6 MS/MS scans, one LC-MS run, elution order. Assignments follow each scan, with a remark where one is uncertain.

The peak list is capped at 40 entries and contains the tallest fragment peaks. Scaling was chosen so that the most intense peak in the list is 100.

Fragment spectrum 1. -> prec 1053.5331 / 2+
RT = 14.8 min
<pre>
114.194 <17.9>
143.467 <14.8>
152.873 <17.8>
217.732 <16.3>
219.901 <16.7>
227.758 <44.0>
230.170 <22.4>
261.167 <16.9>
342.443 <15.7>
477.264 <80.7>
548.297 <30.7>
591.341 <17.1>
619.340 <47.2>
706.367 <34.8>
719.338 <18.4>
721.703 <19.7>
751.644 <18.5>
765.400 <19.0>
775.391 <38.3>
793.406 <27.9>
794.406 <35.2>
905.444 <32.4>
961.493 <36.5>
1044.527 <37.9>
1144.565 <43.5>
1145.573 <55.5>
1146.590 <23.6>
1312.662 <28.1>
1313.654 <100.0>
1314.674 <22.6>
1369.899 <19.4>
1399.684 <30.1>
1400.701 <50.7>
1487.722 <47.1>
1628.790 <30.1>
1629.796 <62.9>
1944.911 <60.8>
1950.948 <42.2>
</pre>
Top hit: (tmtpro)-GDAASSPAPAASVGSSQGGAR as its M+1 isotope
Estimated probability: 90%
Mods: a TMTpro tag on the N-terminus
Intensity explained: 62%
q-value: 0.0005
Neutral mass: 2105.052 Da (M+1 peak)
Residues whose order the peaks leave open: G1-D2, P7-A8, P9-A11, S12-V13, G14-R21
Peak labels: b2 (477.264); b3 (548.297); a4 (591.341); b4 (619.340); b5 (706.367); y8 (719.338); a6 (765.400); b6-H2O (775.391); b6 (793.406); b6 iso1 (794.406); y10 (905.444); b8 (961.493); parent-NH3²⁺ (1044.527); y13 (1144.565); y13 iso1 (1145.573); y15 (1312.662); y15 iso1 (1313.654); y16 (1399.684); y19 (1628.790); y19 iso1 (1629.796)

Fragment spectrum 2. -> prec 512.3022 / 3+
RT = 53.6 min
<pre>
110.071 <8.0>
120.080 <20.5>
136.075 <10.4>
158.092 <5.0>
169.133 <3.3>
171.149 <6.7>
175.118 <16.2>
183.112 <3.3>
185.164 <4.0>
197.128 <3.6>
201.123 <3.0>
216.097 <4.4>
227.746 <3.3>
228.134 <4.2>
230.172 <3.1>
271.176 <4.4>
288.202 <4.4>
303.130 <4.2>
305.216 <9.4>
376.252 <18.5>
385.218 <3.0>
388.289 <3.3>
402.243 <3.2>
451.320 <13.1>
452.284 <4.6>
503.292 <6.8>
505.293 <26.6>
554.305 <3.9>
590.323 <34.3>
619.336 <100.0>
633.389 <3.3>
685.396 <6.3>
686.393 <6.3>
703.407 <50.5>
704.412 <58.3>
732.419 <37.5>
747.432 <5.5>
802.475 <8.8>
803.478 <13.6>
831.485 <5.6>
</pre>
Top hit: (tmtpro)-AENLVLSTNLR as its M+1 isotope
Estimated probability: 99%
Mods: a TMTpro tag on the N-terminus
Intensity explained: 81%
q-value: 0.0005
Neutral mass: 1533.885 Da (M+1 peak)
Residues whose order the peaks leave open: none
Peak labels: y1-NH3 (158.092); y1 (175.118); int(LS-H2O) (183.112); int(LS) (201.123); int(TN) (216.097); int(NL) (228.134); y2-NH3 (271.176); y2 (288.202); int(STN) (303.130); tag ion (305.216); b1 (376.252); y3-NH3 (385.218); y3 (402.243); y4 (503.292); b2 (505.293); y5 (590.323); b3 (619.336); y6-H2O (685.396); y6 (703.407); y6 iso1 (704.412); b4 (732.419); y7 (802.475); y7 iso1 (803.478); b5 (831.485)

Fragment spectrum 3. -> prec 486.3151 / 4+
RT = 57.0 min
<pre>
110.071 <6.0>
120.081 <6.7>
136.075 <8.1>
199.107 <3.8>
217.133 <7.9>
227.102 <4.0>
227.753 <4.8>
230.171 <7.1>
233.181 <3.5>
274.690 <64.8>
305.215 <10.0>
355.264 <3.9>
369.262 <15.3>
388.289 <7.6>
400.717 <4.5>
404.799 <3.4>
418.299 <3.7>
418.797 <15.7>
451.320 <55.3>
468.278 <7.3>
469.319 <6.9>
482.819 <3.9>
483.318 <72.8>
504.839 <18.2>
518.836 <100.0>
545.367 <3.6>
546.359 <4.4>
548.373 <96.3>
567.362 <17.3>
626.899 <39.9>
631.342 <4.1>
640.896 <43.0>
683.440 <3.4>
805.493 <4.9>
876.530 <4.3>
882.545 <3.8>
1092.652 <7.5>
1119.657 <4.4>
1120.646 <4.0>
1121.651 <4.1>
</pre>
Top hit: (tmtpro)-K(tmtpro)VEAPFIPK(tmtpro) as its M+1 isotope
Estimated probability: 99%
Mods: a TMTpro tag on the N-terminus, a TMTpro tag on K1 and a TMTpro tag on K9
Intensity explained: 72%
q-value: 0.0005
Neutral mass: 1941.231 Da (M+1 peak)
Residues whose order the peaks leave open: none
Peak labels: imm(F) (120.081); y2²⁺ (274.690); tag ion (305.215); b1²⁺ (369.262); b2²⁺ (418.797); y1 (451.320); b3²⁺ (483.318); b4²⁺ (518.836); y2 (548.373); b5²⁺ (567.362); b6²⁺ (640.896)

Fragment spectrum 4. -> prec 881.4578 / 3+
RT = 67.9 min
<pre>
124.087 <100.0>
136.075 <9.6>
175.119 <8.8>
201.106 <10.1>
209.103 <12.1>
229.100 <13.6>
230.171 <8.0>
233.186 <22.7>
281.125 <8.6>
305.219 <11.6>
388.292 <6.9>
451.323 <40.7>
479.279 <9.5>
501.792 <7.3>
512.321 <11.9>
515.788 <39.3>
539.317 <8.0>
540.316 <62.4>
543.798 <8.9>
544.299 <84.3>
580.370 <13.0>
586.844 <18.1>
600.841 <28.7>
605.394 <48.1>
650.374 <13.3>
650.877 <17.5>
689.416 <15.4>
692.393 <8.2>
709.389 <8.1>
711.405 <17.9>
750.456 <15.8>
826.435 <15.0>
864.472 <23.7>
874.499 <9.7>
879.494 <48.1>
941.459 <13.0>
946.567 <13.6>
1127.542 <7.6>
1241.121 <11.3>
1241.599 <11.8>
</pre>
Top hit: (tmtpro)-SSPLGQNDN(deam)SEYVPMLPGK(tmtpro)
Estimated probability: 40%
Other possibilities: (tmtpro)-SSPLGQN(deam)DNSEYVPMLPGK(tmtpro) [30%]; something else [30%]
Neutral mass: 2641.352 Da
Peak labels (best match): imm(Y) (136.075); y1 (451.323); b2 (479.279); y3 (605.394); b4 (689.416); b6 (874.499); y6 (946.567)

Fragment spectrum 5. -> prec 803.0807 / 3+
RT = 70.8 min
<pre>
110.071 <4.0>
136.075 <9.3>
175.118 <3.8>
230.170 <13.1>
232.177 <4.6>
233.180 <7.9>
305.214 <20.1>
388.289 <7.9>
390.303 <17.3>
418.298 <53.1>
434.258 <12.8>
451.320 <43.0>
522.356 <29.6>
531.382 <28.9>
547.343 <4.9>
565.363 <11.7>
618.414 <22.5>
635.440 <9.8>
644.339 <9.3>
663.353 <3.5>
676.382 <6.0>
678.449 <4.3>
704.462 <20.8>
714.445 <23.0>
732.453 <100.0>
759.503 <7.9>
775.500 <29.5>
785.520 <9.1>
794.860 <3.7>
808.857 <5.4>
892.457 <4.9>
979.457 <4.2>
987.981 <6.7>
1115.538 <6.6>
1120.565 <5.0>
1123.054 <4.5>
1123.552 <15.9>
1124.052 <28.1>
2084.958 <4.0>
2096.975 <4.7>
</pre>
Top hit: (tmtpro)-EIESEIDSEEELINK(tmtpro) plus a sodium ion in place of a proton (+21.982 Da), site not determined
Estimated probability: 90%
Neutral mass: 2406.220 Da
Peak labels: tag ion (305.214); b1 (434.258); y1 (451.320); b2 (547.343); y2 (565.363); y8²⁺ (644.339); b3 (676.382); y3 (678.449); b5 (892.457); b7 (1120.565)

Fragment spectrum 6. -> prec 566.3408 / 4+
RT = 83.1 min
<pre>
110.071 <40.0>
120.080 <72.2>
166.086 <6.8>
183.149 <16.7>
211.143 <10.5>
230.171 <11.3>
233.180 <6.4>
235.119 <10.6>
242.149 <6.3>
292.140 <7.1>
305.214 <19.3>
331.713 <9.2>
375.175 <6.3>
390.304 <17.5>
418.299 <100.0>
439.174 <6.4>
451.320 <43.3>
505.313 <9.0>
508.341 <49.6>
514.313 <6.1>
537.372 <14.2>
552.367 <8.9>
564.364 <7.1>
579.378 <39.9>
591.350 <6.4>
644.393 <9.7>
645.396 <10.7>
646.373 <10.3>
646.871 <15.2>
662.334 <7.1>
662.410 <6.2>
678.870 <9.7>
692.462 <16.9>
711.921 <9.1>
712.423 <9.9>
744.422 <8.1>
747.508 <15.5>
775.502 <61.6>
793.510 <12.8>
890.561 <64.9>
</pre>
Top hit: (tmtpro)-LFPLIQAM(ox)HPTLAGK(tmtpro) as its M+1 isotope
Estimated probability: 98%
Mods: a TMTpro tag on the N-terminus, oxidation on M8 and a TMTpro tag on K15
Intensity explained: 80%
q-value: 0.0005
Neutral mass: 2261.334 Da (M+1 peak)
Residues whose order the peaks leave open: F2-L4, I5-M8
Peak labels: imm(H) (110.071); imm(F) (120.080); int(PL-CO) (183.149); int(PL) (211.143); int(HP) (235.119); int(IQ) (242.149); tag ion (305.214); a1 (390.304); b1 (418.299); y1 (451.320); y7-H2O²⁺ (505.313); y2 (508.341); y7²⁺ (514.313); a2 (537.372); y3 (579.378); y10-NH3²⁺ (678.870); y4 (692.462); a4 (747.508); b4 (775.502); y5 (793.510); y6 (890.561)

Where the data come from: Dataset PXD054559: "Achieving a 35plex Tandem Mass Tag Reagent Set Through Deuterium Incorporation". The sample was sourced from Homo sapiens. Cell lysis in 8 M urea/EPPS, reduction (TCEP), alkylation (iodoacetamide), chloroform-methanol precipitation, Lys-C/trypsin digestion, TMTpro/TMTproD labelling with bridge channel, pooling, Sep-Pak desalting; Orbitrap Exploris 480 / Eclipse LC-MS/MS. Digestion enzyme: trypsin. Peptides were fragmented with HCD.